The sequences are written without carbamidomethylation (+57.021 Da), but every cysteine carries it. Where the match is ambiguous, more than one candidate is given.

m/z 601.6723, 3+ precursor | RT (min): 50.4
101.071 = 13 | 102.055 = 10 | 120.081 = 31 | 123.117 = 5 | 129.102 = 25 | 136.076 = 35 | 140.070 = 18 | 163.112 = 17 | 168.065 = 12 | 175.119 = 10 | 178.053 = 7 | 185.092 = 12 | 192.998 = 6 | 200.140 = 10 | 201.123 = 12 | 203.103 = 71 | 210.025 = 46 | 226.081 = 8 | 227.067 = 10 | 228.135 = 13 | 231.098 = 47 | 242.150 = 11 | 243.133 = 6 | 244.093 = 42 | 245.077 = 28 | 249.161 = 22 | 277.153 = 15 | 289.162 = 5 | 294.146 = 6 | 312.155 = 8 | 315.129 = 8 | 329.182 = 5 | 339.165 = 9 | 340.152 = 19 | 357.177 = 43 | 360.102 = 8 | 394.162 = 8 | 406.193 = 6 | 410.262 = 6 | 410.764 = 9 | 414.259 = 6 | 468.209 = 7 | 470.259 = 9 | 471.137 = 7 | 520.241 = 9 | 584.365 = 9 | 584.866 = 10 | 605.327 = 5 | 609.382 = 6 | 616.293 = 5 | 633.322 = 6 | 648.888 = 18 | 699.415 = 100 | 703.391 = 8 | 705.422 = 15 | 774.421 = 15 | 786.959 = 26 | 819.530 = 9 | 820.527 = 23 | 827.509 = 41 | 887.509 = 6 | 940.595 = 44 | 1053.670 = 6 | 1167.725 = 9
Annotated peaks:
mz,ion
175.119,y1 +R
289.162,y2 +N
699.415,y6
827.509,y7 +K
414.259,y7++
940.595,y8 +I
1053.670,y9 +I
1167.725,y10 +N
584.365,y10++
648.888,y11++ +E
705.422,y12++ +L
786.959,y13++ +Y
231.098,b2 +TE
394.162,b3 +Y
203.103,a2
185.092,internal PS
200.140,internal NI-CO
201.123,internal SL
226.081,internal EN-H2O
228.135,internal NI
243.133,internal LE
244.093,internal EN
249.161,internal YL-CO
277.153,internal YL
339.165,internal LEN-H2O
357.177,internal LEN
470.259,internal LENI
520.241,internal YLEN
102.055,imm. E
136.076,imm. Y
584.866,y10++ isotope
Best match: TEYLENIIKPSLINR
Confidence: firm
Also possible: n/a
Elemental formula: C81H135N21O25 | Precursor error: +0.7 ppm | Explained intensity: 63% | Bond coverage: 10 of 14 | Residues whose order the peaks leave open: T1-E2, P10-I13

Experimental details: The protease used was trypsin. Which instrument and fragmentation? Q Exactive and HCD.